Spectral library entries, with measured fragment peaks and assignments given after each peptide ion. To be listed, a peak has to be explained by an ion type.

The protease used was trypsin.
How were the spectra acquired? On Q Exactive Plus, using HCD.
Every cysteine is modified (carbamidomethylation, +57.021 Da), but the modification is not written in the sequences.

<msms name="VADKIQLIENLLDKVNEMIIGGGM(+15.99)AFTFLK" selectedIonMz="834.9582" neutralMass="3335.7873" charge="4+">
<mass_to_charge>102.055 104.053 120.081 129.102 130.086 143.118 147.113 171.113 228.135 244.129 260.197 407.266 414.236 508.313 527.320 655.377 768.461 881.550 904.020 930.476 960.032 968.541 987.496 1034.064 1044.518 1157.603</mass_to_charge>
<abundance>10 56 10 28 8 10 17 22 11 13 13 20 10 26 20 18 25 20 12 16 8 34 36 19 100 34</abundance>
<assignment>"immonium E" "immonium M" "immonium F" "y1-18" "y1-17" "a2" "y1" "b2" "NL internal" "DK internal" "y2" "y3" "b4" "y4" "b5" "b6" "b7" "b8" "b16^2" "y8" "b17-17^2" "b17^2" "y9" "b18^2" "y10" "y11"</assignment>
</msms>
Conf.: 0.99